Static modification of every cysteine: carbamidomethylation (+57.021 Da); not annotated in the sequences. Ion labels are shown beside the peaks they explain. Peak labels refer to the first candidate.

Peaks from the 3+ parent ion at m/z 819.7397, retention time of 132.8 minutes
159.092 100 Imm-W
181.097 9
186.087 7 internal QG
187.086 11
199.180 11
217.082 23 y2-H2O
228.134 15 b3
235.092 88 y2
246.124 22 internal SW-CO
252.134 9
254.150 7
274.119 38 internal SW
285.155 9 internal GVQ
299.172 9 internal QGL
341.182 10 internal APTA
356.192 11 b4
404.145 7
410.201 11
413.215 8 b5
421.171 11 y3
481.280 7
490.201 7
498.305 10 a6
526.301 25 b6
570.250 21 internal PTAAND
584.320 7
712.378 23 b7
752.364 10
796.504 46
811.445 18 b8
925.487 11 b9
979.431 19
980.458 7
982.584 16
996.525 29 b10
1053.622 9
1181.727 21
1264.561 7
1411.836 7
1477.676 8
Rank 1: AGVQGLWVNAPTAANDLSAISWSE
Estimated probability: 90%
Competing matches: -
Modified residues: none
Calculated monoisotopic mass: 2456.1972 Da
Share of listed intensity explained: 67%
Cleavages seen: 10 of 23
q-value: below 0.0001
Protein: Peptide/opine/nickel uptake family ABC transporter, periplasmic substrate-binding protein (SPO0101, Q5LWP6)
Position in protein: 472-495
Observed mass: 2456.197 Da
Stretches of unproven order: A1-V3, P11-S21, S23-E24

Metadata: Species listed for the study: Alteromonas macleodii and Ruegeria pomeroyi DSS-3. Sample details: strain: DSS-3; material: cells; medium: glucose + acetate. Protease used: trypsin. The spectra were recorded on Orbitrap Fusion.